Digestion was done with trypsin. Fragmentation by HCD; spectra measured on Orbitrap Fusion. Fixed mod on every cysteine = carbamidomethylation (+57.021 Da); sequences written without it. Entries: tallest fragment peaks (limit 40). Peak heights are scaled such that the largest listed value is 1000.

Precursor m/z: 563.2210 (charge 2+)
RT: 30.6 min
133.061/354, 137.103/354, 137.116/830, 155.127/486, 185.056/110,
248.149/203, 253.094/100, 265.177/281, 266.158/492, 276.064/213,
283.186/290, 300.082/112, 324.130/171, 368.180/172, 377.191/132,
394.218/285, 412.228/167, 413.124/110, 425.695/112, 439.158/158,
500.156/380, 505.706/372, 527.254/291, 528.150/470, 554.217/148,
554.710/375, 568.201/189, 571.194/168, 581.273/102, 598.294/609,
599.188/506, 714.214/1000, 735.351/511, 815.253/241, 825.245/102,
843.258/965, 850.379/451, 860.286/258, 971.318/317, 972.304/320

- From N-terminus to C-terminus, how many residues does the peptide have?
  Residues: 9.

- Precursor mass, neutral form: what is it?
  Neutral mass: 1124.427 Da; formula: (m/z − 1.00728) × 2.

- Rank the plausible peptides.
  * DCDHADEQK[Label:13C(6)15N(2)] - 99%

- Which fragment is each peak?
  [(155.13, "y1"), (283.19, "y2"), (412.23, "y3"), (527.25, "y4"), (598.29, "y5"), (735.35, "y6"), (368.18, "y6(2+)"), (850.38, "y7"), (425.70, "y7(2+)"), (505.71, "y8(2+)"), (276.06, "b2"), (528.15, "b4"), (599.19, "b5"), (714.21, "b6"), (843.26, "b7"), (971.32, "b8"), (137.12, "y1-18"), (265.18, "y2-18"), (266.16, "y2-17"), (394.22, "y3-18"), (825.25, "b7-18"), (413.12, "b7-18(2+)"), (500.16, "a4"), (571.19, "a5"), (554.22, "parent-18(2+)"), (554.71, "parent-17(2+)"), (253.09, "int DH"), (324.13, "int DHA"), (439.16, "int DHAD")]

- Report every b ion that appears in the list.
  b2, b4, b5, b6, b7 and b8.